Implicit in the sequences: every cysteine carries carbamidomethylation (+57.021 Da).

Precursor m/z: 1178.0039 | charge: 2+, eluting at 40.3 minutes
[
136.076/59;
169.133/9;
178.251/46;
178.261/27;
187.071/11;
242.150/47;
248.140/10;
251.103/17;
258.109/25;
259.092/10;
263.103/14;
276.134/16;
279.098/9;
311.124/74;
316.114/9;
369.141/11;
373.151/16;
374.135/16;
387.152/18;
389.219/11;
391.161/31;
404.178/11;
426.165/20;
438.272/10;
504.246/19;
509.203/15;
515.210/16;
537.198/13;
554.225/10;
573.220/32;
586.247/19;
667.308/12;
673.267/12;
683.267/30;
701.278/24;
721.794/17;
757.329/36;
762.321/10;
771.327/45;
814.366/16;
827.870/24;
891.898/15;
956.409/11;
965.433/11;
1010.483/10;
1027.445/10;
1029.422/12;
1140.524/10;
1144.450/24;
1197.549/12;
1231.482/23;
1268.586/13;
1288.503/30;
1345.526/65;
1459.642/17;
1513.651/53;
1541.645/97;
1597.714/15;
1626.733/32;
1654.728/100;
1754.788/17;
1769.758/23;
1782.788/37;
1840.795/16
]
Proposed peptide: AGEEQAGDDRDSGGPVLQFDYE
Conf.: secure, 99%
Close rivals: none close
Formula: C98H143N27O41; Calculated mass: 2353.9935 Da; Precursor mass error: -0.1 ppm; Matched intensity: 82%; Backbone bonds with an ion: 16 of 21; From protein: Ribosomal RNA processing protein 1 homolog A (RRP1, P56182); Residues: 280-301; Observed mass: 2353.993 Da; Residues the ladder does not order: A1-E3, G7-D8, D9-R10, Y21-E22
Ion assignments: 311.124: y2+ +YE, 573.220: y4+ +FD, 701.278: y5+ +Q, 814.366: y6+ +L, 1010.483: y8+ +PV, 1597.714: y14+, 1769.758: y16+ +GD, 1840.795: y17+ +A, 258.109: b3+ +AGE, 387.152: b4+ +E, 515.210: b5+ +Q, 586.247: b6+ +A, 1029.422: b10+, 1144.450: b11+ +D, 1231.482: b12+ +S, 1288.503: b13+ +G, 1345.526: b14+ +G, 673.267: b14++, 721.794: b15++ +P, 1541.645: b16+ +V, 771.327: b16++, 1654.728: b17+ +L, 827.870: b17++, 1782.788: b18+ +Q, 891.898: b18++, 965.433: b19++ +F, 683.267: y5-H2O+, 369.141: b4-H2O+, 762.321: b16-H2O++, 1513.651: a16+, 1626.733: a17+, 1754.788: a18+, 187.071: GE internal, 242.150: LQ internal, 248.140: QF-CO internal, 251.103: DY-CO internal, 259.092: EE internal, 263.103: FD internal, 276.134: QF internal, 279.098: DY internal, 316.114: GEE internal, 389.219: LQF internal, 391.161: QFD internal, 426.165: FDY internal, 438.272: PVLQ internal, 504.246: LQFD internal, 554.225: QFDY internal, 136.076: immonium Y

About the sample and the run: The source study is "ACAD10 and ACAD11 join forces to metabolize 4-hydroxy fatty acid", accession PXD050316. Sample source (organism): Homo sapiens. Recorded for this sample: material: cell lysate affinity pull-down; extract: anti-HA pull-down. Proteins were cut into peptides with Glu-C. Fragmentation: HCD; instrument: Orbitrap Fusion Lumos.